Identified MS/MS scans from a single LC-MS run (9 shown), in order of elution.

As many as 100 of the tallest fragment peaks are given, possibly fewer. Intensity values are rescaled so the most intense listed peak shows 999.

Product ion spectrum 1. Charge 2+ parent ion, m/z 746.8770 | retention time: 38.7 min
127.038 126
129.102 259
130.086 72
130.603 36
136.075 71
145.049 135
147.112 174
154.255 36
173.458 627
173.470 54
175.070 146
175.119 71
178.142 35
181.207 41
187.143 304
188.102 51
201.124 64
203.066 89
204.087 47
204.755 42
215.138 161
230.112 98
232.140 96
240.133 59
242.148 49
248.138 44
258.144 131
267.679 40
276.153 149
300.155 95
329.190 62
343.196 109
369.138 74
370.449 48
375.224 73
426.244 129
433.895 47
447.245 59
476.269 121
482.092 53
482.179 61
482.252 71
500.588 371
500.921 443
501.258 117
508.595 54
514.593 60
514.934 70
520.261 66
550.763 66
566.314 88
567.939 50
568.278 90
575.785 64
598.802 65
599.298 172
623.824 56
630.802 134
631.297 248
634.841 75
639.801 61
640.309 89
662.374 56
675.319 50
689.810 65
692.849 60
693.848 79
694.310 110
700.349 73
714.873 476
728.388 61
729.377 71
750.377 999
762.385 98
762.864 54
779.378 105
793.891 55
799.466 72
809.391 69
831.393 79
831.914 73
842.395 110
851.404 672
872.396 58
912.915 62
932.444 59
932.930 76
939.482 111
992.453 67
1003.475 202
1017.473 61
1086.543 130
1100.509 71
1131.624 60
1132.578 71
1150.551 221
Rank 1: TLQFGHM[Oxidation]SVTVEK
Estimated confidence: very strong, 99%
Elemental formula: C65H105N17O21S
Share of listed intensity explained: 32%
Cleavages seen: 9 of 12
Fragment assignments: 714.873 is precursor-CH4SO^2, 187.143 is a2, 129.102 is y1-H2O, 631.297 is y11-NH3^2, 1150.551 is y10, 1003.475 is y9, 147.112 is y1, 215.138 is b2, 276.153 is y2, 630.802 is y11-H2O^2, 258.144 is y2-H2O, 1086.543 is y10-CH4SO, 476.269 is y4, 939.482 is y9-CH4SO, 343.196 is b3, 640.309 is y11^2 isotope, 831.393 is b7, 375.224 is y3, 130.086 is y1-NH3, 1100.509 is b10-H2O, 809.391 is y7, 550.763 is b10-H2O^2, 575.785 is y10^2, 1017.473 is b9, 639.801 is y11^2, 662.374 is y6

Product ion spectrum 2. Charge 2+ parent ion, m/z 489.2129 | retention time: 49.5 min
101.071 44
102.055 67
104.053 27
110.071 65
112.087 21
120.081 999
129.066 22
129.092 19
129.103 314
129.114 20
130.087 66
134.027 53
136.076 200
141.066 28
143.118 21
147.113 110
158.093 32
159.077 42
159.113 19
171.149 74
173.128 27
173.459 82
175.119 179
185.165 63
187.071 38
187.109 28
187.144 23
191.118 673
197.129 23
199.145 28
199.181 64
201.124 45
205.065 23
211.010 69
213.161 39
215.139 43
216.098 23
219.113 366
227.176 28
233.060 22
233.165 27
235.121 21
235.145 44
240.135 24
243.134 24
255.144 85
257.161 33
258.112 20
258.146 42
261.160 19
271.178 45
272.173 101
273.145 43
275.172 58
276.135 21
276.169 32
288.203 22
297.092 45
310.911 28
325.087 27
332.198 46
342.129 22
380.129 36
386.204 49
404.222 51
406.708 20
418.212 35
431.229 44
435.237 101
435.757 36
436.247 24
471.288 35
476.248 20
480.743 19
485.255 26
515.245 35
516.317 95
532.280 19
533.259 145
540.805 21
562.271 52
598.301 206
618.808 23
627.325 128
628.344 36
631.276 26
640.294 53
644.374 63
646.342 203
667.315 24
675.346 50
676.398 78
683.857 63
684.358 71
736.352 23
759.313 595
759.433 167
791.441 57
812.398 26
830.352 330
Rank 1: FAC[+58.0055]YYPR
Estimated confidence: strong, 90%
Fragment assignments: 120.081 is Imm-F, 191.118 is a2, 759.313 is y5, 219.113 is b2, 830.352 is y6, 598.301 is y4, 136.076 is Imm-Y, 175.119 is y1, 272.173 is y2, 435.237 is y3, 255.144 is y2-NH3, 297.092 is internal C[+58.0055]Y-CO, 380.129 is b3, 418.212 is y3-NH3, 158.093 is y1-NH3, 325.087 is internal C[+58.0055]Y, 436.247 is y3 isotope, 205.065 is internal AC[+58.0055]-CO, 233.060 is internal AC[+58.0055], 112.087 is Imm-R-NH3, 129.114 is Imm-R

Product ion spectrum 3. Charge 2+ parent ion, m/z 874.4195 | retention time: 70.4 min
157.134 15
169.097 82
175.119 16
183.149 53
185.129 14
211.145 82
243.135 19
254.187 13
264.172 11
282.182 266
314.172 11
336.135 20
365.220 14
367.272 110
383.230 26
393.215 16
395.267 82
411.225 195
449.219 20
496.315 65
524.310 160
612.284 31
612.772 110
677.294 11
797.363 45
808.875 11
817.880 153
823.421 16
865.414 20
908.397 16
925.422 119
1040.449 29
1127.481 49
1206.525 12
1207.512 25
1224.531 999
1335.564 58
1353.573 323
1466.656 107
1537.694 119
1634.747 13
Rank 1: LPAIEPSDQGQYLC[+58.0055]R
Estimated confidence: strong, 90%
Fragment assignments: 1224.531 is y10, 1353.573 is y11, 282.182 is b3, 411.225 is internal PAIE, 524.310 is b5, 817.880 is y14^2, 925.422 is y7, 1537.694 is y13, 612.772 is y10^2, 367.272 is a4, 1466.656 is y12, 211.145 is b2, 169.097 is internal PA, 395.267 is b4, 496.315 is a5, 1335.564 is y11-H2O, 183.149 is a2, 1127.481 is y9, 797.363 is y6, 612.284 is y4, 1040.449 is y8, 1207.512 is y10-NH3, 336.135 is y2, 449.219 is y3, 865.414 is precursor-H2O^2, 243.135 is internal IE, 175.119 is y1, 908.397 is y7-NH3, 823.421 is b8, 157.134 is internal AI-CO, 185.129 is internal AI, 254.187 is a3, 1634.747 is y14, 1206.525 is y10-H2O, 314.172 is internal AIE, 677.294 is y11^2, 808.875 is y14-H2O^2, 264.172 is b3-H2O

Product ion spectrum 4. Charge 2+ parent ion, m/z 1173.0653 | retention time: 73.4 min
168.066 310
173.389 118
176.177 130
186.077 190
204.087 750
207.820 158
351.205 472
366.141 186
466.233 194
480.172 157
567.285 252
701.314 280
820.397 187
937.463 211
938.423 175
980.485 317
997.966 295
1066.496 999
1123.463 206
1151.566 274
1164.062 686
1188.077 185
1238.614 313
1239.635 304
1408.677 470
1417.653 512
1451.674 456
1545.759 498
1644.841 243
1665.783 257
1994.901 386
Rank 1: AAQDSDLVKHEVDQELTDGFK
Estimated confidence: very strong, 99%
Elemental formula: C100H157N27O38
Share of listed intensity explained: 53%
Cleavages seen: 10 of 20
Fragment assignments: 1164.062 is precursor-H2O^2, 1417.653 is y12, 1545.759 is y13, 351.205 is y3, 1408.677 is b13, 1994.901 is b18, 980.485 is y17^2, 997.966 is b18^2, 701.314 is b7, 1151.566 is y10, 1665.783 is b15, 567.285 is y5, 1644.841 is y14, 937.463 is y8, 466.233 is y4

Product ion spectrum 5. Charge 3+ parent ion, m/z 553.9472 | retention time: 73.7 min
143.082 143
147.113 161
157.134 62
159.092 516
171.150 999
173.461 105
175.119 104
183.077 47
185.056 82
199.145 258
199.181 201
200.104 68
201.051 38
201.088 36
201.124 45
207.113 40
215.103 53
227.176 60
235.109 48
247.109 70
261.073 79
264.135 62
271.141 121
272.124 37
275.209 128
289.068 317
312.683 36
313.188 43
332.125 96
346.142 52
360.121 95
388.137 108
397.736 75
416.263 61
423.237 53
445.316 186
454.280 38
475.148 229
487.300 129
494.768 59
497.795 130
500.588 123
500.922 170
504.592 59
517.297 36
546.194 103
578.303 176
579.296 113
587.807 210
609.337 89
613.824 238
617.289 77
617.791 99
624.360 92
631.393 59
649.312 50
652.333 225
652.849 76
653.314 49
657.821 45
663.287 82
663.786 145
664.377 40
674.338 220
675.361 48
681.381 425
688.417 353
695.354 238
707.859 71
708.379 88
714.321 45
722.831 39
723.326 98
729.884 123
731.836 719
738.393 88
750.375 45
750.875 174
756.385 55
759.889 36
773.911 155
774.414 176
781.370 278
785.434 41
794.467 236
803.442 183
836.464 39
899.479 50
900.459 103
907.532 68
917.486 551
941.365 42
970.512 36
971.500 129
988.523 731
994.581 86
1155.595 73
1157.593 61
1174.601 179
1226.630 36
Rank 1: AAQYAC[+58.0055]SLLGHALQR
Estimated confidence: strong, 90%
Fragment assignments: 681.381 is y6, 695.354 is y12^2, 613.824 is y11^2, 794.467 is y7, 578.303 is y10^2, 750.875 is y13-NH3^2, 143.082 is b2, 497.795 is y9^2, 487.300 is y4, 271.141 is b3, 175.119 is y1, 624.360 is y5, 994.581 is y9, 397.736 is y7^2, 1155.595 is y10, 416.263 is y3, 750.375 is y13-H2O^2, 313.188 is internal ALQ, 454.280 is y8^2, 1226.630 is y11, 312.683 is y5^2

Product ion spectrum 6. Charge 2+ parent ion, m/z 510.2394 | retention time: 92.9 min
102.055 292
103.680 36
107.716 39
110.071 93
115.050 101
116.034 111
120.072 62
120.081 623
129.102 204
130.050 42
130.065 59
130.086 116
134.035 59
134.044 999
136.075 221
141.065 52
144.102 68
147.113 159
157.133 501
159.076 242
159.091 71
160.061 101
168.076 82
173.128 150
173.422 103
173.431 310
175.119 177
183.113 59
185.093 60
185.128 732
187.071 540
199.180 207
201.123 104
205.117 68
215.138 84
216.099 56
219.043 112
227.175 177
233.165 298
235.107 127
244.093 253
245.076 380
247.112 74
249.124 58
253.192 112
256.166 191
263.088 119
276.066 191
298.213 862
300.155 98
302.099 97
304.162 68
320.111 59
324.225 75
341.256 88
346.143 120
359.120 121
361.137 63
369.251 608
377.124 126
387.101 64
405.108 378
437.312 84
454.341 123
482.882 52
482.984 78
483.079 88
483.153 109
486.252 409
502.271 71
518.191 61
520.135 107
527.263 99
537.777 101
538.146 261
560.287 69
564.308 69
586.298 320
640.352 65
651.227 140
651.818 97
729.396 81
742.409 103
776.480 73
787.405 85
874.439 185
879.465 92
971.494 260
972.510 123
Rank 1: ALLALC[+58.0055]GGED
Estimated confidence: strong, 90%
Fragment assignments: 134.044 is y1, 298.213 is b3, 185.128 is b2, 369.251 is b4, 157.133 is a2, 245.076 is y2-H2O, 405.108 is internal C[+58.0055]GGE, 102.055 is Imm-E, 538.146 is y5, 244.093 is internal GGE, 276.066 is internal C[+58.0055]GG, 651.227 is y6, 377.124 is y4, 359.120 is y4-H2O, 346.143 is internal ALC[+58.0055], 263.088 is y2, 116.034 is y1-H2O, 520.135 is y5-H2O, 302.099 is y3-H2O, 341.256 is a4, 320.111 is y3

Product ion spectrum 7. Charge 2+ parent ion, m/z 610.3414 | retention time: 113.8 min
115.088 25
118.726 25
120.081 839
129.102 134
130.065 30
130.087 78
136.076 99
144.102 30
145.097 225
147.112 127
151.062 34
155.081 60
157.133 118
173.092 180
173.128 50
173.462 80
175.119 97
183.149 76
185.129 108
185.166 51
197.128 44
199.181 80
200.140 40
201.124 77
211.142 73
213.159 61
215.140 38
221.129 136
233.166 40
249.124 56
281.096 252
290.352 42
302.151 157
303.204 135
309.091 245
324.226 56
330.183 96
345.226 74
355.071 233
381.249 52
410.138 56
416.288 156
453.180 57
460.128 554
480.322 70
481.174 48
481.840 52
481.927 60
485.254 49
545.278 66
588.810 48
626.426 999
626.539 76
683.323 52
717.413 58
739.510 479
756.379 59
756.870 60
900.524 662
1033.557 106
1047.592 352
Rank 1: ATFC[+58.0055]LPILGVK
Estimated confidence: strong, 90%
Fragment assignments: 626.426 is y6, 120.081 is Imm-F, 900.524 is y8, 739.510 is y7, 1047.592 is y9, 281.096 is internal FC[+58.0055]-CO, 309.091 is internal FC[+58.0055], 145.097 is a2, 173.092 is b2, 302.151 is b3-H2O, 416.288 is y4, 221.129 is internal TF-CO, 303.204 is y3, 129.102 is y1-H2O, 147.112 is y1, 130.087 is y1-NH3, 183.149 is internal LP-CO, 211.142 is internal LP, 480.322 is internal PILGV, 155.081 is b2-H2O, 453.180 is a4, 324.226 is internal LPI, 410.138 is internal TFC[+58.0055], 249.124 is internal TF, 381.249 is internal PILG, 481.174 is b4

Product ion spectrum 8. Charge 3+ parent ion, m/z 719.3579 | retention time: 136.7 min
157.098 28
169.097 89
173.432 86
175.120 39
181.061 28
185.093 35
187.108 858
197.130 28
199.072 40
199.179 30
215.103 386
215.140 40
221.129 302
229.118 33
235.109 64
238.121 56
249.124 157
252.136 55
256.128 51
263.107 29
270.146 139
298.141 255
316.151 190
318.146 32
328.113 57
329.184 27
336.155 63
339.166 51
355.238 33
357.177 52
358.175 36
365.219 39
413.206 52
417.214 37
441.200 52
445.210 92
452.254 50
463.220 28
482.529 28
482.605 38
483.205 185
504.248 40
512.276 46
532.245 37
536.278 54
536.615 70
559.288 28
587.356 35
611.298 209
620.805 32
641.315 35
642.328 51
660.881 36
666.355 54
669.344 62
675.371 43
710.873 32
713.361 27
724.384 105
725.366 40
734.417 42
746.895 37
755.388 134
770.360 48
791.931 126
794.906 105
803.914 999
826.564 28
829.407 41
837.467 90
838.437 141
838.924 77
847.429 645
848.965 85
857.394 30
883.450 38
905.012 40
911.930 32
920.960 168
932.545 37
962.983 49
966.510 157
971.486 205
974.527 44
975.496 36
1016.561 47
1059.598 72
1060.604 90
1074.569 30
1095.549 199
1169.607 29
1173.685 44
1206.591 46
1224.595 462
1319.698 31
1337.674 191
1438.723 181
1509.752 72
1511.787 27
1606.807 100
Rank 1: DVTFSPATIEEELIKFC[+58.0055]R
Estimated confidence: strong, 90%
Fragment assignments: 803.914 is y13^2, 187.108 is a2, 847.429 is y14^2, 1224.595 is y9, 215.103 is b2, 221.129 is internal TF-CO, 298.141 is b3-H2O, 611.298 is y4, 971.486 is y16^2, 1095.549 is y8, 1337.674 is y10, 316.151 is b3, 483.205 is y3, 1438.723 is y11, 920.960 is y15^2, 249.124 is internal TF, 966.510 is y7, 270.146 is internal PAT, 755.388 is y12^2, 794.906 is y13-H2O^2, 724.384 is y5, 1606.807 is y13, 445.210 is b4-H2O, 837.467 is y6, 169.097 is internal PA, 838.924 is y14-NH3^2, 1509.752 is y12, 235.109 is internal FS, 336.155 is internal TFS, 669.344 is y10^2, 238.121 is internal SPA-H2O, 252.136 is internal PAT-H2O, 357.177 is internal SPAT, 256.128 is internal SPA, 962.983 is y16-NH3^2, 512.276 is internal PATIE, 1206.591 is y9-H2O, 215.140 is internal TI, 175.120 is y1, 532.245 is b5-H2O, 641.315 is internal PATIEE, 185.093 is internal SP, 318.146 is internal TFS-H2O, 157.098 is internal SP-CO, 197.130 is internal TI-H2O, 463.220 is b4, 713.361 is precursor-H2O^3

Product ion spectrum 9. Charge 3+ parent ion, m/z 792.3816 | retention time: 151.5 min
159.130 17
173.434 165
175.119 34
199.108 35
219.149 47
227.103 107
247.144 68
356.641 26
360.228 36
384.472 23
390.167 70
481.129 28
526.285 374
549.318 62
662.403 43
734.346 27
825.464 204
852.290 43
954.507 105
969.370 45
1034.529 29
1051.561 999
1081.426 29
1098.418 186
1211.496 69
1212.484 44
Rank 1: VFIMDSC[+58.0055]DELIPEYLNFIR
Estimated confidence: strong, 90%
Fragment assignments: 1051.561 is y8, 526.285 is y8^2, 825.464 is y6, 1098.418 is b9, 227.103 is internal PE, 954.507 is y7, 390.167 is internal PEY, 1211.496 is b10, 247.144 is b2, 549.318 is y4, 219.149 is a2, 969.370 is b8, 1212.484 is b10 isotope, 662.403 is y5, 360.228 is b3, 199.108 is internal PE-CO, 175.119 is y1, 1034.529 is y8-NH3

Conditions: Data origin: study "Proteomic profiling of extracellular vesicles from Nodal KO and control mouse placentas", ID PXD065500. The sample originates from Mus musculus. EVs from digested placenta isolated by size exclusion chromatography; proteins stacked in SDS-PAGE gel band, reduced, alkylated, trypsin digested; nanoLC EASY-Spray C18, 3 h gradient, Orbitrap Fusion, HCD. Experimental condition: material: placental extracellular vesicles; time: embryonic day 10.5; extract: size exclusion chromatography EVs, gel band. The digest was prepared with trypsin. Recorded on Orbitrap Fusion.